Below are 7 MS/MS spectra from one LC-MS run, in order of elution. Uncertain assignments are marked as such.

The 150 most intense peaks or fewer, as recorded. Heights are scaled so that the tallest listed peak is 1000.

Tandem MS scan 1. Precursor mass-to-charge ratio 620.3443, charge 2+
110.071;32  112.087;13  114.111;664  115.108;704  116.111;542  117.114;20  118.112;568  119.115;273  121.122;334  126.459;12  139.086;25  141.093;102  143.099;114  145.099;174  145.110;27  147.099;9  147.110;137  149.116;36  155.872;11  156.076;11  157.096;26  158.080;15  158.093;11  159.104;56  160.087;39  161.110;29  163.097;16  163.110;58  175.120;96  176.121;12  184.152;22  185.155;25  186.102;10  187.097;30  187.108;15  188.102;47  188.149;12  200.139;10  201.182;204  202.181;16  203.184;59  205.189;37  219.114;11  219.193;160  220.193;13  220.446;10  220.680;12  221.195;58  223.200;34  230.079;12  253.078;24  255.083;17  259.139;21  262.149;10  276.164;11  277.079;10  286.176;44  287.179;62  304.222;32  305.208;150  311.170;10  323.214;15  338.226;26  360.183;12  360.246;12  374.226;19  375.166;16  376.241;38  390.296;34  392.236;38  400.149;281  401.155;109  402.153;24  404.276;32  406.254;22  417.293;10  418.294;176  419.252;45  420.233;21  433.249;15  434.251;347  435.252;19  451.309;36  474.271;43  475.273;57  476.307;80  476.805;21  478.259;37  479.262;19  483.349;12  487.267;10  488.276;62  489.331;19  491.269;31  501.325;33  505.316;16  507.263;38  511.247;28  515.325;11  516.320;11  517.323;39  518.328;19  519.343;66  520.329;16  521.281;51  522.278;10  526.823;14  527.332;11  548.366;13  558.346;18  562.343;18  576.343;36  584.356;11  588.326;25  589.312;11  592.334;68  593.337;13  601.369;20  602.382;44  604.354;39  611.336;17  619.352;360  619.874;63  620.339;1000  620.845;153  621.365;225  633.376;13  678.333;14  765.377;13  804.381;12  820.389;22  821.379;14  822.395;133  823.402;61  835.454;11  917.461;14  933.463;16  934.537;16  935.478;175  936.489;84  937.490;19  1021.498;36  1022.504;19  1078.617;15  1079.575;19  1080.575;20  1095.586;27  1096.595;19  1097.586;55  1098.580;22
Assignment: [iTRAQ8plex]-IGSAETTTR
Estimated confidence: favoured
Peak identities: 620.339 prec(2+) | 115.108 reporter ion | 114.111 reporter ion | 118.112 reporter ion | 116.111 reporter ion | 121.122 reporter ion | 119.115 reporter ion | 418.294 b1 | 620.845 prec(2+) 13C | 305.208 intact tag | 822.395 y8 | 175.120 y1 | 823.402 y8 13C | 478.259 y4 | 390.296 a1 | 259.139 y2-17 | 117.114 reporter ion | 479.262 y4 13C | 562.343 b3 | 611.336 prec-18(2+) | 678.333 y6 | 765.377 y7 | 112.087 R-17 immonium | 633.376 b4 | 176.121 y1 13C | 804.381 y8-18 | 360.183 y3-17 | 276.164 y2 | 158.093 y1-17

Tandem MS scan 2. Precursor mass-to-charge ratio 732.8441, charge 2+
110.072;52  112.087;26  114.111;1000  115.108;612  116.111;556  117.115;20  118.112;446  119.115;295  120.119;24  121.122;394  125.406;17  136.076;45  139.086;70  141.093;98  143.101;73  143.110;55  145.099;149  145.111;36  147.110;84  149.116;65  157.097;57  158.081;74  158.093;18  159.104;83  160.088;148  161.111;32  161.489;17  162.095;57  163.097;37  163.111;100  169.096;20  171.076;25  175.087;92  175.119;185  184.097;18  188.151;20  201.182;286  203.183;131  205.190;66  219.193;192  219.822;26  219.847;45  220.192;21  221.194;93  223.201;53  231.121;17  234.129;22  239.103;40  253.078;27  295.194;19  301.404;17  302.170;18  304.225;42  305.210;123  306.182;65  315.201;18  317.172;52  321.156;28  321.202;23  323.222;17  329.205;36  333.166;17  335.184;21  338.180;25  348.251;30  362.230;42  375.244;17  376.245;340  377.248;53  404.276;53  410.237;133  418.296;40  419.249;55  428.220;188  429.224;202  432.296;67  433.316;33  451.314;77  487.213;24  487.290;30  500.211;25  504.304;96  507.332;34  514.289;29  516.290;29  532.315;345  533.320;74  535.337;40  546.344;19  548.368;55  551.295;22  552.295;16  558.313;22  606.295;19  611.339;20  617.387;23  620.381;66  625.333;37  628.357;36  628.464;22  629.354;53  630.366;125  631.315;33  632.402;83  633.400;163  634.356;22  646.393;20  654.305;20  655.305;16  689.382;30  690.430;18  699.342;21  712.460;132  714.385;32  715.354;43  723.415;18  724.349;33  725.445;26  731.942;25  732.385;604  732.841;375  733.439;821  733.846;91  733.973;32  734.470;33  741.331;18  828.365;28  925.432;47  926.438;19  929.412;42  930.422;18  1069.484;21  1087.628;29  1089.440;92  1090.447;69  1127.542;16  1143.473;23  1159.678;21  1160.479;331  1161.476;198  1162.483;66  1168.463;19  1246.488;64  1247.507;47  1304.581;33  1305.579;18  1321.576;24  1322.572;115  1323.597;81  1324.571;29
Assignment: [iTRAQ8plex]-AC[Carbamidomethyl]TSSNW[Oxidation]YR
Estimated confidence: uncertain
Peak identities: 114.111 reporter ion | 115.108 reporter ion | 116.111 reporter ion | 118.112 reporter ion | 121.122 reporter ion | 732.841 prec(2+) | 376.245 b1 | 119.115 reporter ion | 175.119 y1 | 305.210 intact tag | 1089.440 y8 | 1090.447 y8 13C | 377.248 b1 13C | 925.432 b6 | 136.076 Y immonium | 929.412 y7 | 724.349 b4 | 348.251 a1 | 828.365 y6 | 321.156 y2-17 | 112.087 R-17 immonium | 338.180 y2 | 120.119 reporter ion | 117.115 reporter ion | 654.305 y4 | 926.438 b6 13C | 158.093 y1-17 | 741.331 y5 | 930.422 y7 13C | 655.305 y4 13C

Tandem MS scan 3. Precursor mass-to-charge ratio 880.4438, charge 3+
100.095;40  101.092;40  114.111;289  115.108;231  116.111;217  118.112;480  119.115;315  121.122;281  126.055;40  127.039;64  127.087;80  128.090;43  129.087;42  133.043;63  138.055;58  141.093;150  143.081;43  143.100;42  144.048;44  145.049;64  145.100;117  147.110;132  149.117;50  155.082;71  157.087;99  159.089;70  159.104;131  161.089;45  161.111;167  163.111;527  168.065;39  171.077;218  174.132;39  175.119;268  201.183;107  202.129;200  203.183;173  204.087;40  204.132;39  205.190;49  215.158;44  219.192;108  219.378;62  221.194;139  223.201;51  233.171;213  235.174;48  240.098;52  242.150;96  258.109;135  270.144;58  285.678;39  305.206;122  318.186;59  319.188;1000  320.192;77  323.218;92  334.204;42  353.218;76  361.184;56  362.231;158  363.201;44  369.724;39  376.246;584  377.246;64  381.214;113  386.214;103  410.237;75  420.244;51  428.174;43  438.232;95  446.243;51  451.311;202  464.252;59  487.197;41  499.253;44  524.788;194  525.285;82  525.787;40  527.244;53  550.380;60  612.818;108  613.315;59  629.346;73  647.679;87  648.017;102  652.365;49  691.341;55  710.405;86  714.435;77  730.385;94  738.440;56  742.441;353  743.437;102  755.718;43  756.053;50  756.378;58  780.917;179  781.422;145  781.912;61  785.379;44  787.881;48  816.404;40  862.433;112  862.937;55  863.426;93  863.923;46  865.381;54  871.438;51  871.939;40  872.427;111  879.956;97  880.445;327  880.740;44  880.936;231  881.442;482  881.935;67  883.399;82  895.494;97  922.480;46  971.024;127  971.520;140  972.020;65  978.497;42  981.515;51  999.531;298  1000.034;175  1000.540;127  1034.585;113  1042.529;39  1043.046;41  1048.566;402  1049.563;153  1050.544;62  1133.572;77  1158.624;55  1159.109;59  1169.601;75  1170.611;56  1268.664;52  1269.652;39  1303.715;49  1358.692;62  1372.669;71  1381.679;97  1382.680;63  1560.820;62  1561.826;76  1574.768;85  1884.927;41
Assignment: [iTRAQ8plex]-APPPATC[Carbamidomethyl]SATPTC[Carbamidomethyl]QGQC[Carbamidomethyl]VK[iTRAQ8plex]
Estimated confidence: probable
Protein: Uncharacterized protein (C7M84_006141, A0A3R7PS80)
Peak identities: 376.246 b1 | 118.112 reporter ion | 119.115 reporter ion | 999.531 b7 | 114.111 reporter ion | 121.122 reporter ion | 115.108 reporter ion | 116.111 reporter ion | 451.311 y1 | 971.520 a7 | 1000.540 b7 13C | 1381.679 y9 | 895.494 y5 | 710.405 y3 | 377.246 b1 13C | 133.043 C(cam) immonium | 1382.680 y9 13C | 550.380 y2 | 738.440 b5 | 691.341 y9(2+) | 981.515 b7-18

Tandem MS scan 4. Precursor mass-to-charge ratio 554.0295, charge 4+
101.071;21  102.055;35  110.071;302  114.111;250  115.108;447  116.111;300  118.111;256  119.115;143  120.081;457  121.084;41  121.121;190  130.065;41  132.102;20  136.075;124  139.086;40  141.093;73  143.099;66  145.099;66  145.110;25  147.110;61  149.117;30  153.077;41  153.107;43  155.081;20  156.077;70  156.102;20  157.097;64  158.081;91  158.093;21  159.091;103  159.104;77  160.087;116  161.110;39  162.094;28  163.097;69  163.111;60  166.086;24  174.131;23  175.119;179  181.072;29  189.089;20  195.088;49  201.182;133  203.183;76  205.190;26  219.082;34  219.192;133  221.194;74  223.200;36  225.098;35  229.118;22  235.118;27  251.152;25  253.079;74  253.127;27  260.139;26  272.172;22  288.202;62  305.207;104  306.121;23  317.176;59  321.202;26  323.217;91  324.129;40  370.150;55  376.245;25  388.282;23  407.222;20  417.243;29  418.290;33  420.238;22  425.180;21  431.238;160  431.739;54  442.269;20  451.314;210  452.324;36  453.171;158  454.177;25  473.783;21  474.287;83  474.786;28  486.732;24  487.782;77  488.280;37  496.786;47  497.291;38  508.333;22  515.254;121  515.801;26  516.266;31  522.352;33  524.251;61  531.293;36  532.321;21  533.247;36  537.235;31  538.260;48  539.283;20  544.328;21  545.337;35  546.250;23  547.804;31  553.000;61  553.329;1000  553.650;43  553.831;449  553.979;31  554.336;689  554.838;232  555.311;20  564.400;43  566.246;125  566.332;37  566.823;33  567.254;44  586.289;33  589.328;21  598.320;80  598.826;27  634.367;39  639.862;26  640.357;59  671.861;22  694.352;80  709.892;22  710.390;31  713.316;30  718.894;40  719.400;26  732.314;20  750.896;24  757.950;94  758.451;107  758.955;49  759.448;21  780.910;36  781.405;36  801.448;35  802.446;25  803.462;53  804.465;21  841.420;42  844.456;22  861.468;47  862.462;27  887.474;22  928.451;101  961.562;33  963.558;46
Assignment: HGEEIFGTFTM[Oxidation]K[iTRAQ8plex]PNER
Estimated confidence: secure
Protein: type I protein arginine methyltransferase (C7M84_000925, A0A423TV72)
Peak identities: 115.108 reporter ion | 110.071 H immonium | 116.111 reporter ion | 118.111 reporter ion | 114.111 reporter ion | 121.121 reporter ion | 175.119 y1 | 453.171 b4 | 119.115 reporter ion | 566.246 b5 | 515.254 y4 | 474.287 y5(2+) | 598.320 y7(2+) | 195.088 b2 | 538.260 a5 | 567.254 b5 13C | 841.420 b12-17(2+) | 324.129 b3 | 718.894 y10-64(2+) | 102.055 E immonium | 547.804 y6(2+) | 713.316 b6 | 474.786 y5(2+) 13C | 598.826 y7(2+) 13C | 719.400 y10-64(2+) 13C | 515.801 y6-64(2+) | 454.177 b4 13C | 750.896 y10(2+) | 306.121 b3-18 | 671.861 y8(2+) | 425.180 a4 | 589.328 y7-18(2+) | 158.093 y1-17 | 539.283 y6-17(2+)

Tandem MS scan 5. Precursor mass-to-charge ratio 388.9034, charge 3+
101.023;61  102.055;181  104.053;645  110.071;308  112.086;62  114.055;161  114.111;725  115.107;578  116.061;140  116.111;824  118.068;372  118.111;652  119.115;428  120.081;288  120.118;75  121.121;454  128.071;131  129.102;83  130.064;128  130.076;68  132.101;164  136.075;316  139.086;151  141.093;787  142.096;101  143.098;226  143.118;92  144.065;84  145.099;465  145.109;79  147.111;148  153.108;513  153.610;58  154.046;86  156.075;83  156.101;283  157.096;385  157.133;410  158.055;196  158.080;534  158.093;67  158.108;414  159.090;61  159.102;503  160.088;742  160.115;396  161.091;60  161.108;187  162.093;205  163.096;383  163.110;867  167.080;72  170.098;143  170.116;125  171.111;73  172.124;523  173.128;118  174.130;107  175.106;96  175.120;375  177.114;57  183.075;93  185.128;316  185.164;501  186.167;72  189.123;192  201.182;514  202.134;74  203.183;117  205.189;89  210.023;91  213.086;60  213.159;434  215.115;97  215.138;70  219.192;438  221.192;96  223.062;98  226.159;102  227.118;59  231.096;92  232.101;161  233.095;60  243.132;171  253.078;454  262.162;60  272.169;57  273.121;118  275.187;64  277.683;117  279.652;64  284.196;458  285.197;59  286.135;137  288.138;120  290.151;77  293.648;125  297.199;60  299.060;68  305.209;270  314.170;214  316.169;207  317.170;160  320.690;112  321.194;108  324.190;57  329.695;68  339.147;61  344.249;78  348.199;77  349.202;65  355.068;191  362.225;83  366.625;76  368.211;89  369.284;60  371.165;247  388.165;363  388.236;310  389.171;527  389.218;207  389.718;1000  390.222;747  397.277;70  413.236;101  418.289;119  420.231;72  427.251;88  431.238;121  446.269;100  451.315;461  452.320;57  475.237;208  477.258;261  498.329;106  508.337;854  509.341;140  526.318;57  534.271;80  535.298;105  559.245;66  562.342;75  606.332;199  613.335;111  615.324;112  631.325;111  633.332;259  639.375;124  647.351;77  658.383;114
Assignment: LVALEMGK[iTRAQ8plex]
Estimated confidence: favoured
Peak identities: 508.337 y2 | 116.111 reporter ion | 114.111 reporter ion | 118.111 reporter ion | 104.053 M immonium | 115.107 reporter ion | 185.164 a2 | 451.315 y1 | 284.196 b3 | 121.121 reporter ion | 213.159 b2 | 119.115 reporter ion | 305.209 intact tag | 102.055 E immonium | 509.341 y2 13C | 639.375 y3 | 498.329 a5 | 226.159 y1(2+) | 120.118 reporter ion | 186.167 a2 13C | 397.277 b4 | 369.284 a4 | 285.197 b3 13C | 452.320 y1 13C | 526.318 b5

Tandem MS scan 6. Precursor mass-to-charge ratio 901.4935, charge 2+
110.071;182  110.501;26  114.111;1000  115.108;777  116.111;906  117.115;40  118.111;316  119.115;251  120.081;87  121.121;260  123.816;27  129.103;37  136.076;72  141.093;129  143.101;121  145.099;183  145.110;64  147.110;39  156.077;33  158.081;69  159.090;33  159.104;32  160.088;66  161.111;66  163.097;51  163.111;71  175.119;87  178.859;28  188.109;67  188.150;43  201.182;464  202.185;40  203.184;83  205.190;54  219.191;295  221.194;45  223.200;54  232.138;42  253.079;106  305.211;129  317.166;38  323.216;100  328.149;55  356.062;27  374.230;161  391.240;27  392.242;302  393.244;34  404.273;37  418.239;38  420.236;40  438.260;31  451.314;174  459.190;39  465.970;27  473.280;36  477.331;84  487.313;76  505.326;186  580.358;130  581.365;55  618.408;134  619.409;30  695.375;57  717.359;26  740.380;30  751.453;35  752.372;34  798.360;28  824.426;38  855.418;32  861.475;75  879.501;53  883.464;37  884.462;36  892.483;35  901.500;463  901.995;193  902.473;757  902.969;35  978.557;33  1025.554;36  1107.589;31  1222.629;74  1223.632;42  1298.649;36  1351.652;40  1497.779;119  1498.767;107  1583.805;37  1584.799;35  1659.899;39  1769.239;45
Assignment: [iTRAQ8plex]-SILC[Carbamidomethyl]TVEDEK[iTRAQ8plex]
Estimated confidence: secure
Protein: Elongation factor 1-delta protein (C7M84_015318, A0A3R7LWV0)
Peak identities: 114.111 reporter ion | 116.111 reporter ion | 115.108 reporter ion | 118.111 reporter ion | 392.242 b1 | 121.121 reporter ion | 119.115 reporter ion | 505.326 b2 | 451.314 y1 | 618.408 b3 | 580.358 y2 | 305.211 intact tag | 477.331 a2 | 487.313 b2-18 | 861.475 b5-18 | 1222.629 b8 | 695.375 y3 | 581.365 y2 13C | 879.501 b5 | 1223.632 b8 13C | 1351.652 b9 | 117.115 reporter ion | 824.426 y4 | 892.483 prec-18(2+) | 393.244 b1 13C | 978.557 b6 | 1107.589 b7 | 619.409 b3 13C

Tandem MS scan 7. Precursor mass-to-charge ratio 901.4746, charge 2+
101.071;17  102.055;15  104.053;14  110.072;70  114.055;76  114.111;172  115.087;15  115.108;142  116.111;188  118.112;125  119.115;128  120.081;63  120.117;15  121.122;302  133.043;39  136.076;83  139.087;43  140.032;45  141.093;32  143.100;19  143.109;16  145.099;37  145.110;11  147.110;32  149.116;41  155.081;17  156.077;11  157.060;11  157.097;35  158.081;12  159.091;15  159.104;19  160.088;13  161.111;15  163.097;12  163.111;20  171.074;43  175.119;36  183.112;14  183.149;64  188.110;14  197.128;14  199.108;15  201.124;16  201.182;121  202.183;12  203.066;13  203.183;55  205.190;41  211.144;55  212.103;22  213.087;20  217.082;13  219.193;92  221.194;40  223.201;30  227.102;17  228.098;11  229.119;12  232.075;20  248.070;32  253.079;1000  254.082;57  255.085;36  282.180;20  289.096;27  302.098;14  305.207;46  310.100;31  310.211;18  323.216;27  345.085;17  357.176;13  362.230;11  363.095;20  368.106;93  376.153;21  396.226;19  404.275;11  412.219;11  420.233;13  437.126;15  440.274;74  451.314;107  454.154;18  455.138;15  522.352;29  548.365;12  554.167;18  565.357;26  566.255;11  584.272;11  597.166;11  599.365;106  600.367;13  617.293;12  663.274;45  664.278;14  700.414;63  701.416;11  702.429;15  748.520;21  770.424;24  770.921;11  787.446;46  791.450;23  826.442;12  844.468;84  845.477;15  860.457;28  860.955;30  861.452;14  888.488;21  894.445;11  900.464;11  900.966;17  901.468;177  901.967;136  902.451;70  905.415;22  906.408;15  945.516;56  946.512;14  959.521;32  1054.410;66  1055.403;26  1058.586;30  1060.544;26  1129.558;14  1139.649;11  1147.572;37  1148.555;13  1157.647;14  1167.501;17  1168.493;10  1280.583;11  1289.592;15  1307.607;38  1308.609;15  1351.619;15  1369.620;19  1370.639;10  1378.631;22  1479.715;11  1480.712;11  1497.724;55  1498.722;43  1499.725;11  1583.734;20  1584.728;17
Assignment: FDREDFEDLLAK[iTRAQ8plex]
Estimated confidence: uncertain
Peak identities: 121.122 reporter ion | 116.111 reporter ion | 901.468 prec(2+) | 114.111 reporter ion | 115.108 reporter ion | 901.967 prec(2+) 13C | 119.115 reporter ion | 118.112 reporter ion | 451.314 y1 | 1054.410 b8 | 663.274 b5 | 522.352 y2 | 770.424 y10(2+) | 748.520 y4 | 1167.501 b9 | 120.117 reporter ion | 1351.619 b11 | 102.055 E immonium | 664.278 b5 13C | 1280.583 b10 | 770.921 y10(2+) 13C | 1139.649 y7

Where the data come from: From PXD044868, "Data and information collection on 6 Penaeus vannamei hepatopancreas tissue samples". Material from Penaeus vannamei was analysed. Sample details: material: hepatopancreas; treatment: white spot syndrome virus infection; time: 12 h post infection. Proteins were proteolysed with trypsin. Spectrometer: Q Exactive HF.